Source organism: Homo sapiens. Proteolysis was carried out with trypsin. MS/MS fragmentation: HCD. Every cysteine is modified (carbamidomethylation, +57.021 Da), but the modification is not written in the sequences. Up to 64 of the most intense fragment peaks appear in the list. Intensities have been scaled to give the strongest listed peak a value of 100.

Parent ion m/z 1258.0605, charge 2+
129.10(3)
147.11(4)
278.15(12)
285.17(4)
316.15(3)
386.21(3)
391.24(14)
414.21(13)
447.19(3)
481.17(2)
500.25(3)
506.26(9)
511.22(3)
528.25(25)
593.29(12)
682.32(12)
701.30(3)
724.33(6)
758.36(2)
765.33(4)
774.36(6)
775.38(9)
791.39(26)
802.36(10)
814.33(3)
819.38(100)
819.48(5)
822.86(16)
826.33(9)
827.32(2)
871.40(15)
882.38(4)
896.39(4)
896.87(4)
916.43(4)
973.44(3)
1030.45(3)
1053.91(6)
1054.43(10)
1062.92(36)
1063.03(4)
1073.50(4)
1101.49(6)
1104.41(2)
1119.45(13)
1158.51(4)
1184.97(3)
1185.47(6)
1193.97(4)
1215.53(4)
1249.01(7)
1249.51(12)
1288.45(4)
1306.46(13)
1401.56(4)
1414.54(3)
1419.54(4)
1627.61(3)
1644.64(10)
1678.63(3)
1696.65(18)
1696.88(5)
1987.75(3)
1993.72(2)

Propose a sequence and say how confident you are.
RQENPGHPGGAGGGEQDFMSDLMK [0.99]

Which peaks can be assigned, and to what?
819.38	b7
791.39	a7
528.25	b4
822.86	b17^2
871.40	y7
391.24	y3
414.21	b3
278.15	y2
593.29	y5
682.32	b6
802.36	b7-NH3
1054.43	b21-NH3^2
506.26	y4
724.33	y6
916.43	b8
896.39	b18^2
147.11	y1
285.17	b2
500.25	a4
316.15	internal-SDL
447.19	internal-MSDL
386.21	a3
511.22	b4-NH3
129.10	y1-H2O
481.17	internal-DFMS

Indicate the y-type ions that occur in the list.
y1, y2, y3, y4, y5, y6 and y7.

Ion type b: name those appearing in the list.
b2, b3, b4, b6, b7, b8, b17 and b18.

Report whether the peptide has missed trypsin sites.
n = 1; after R1.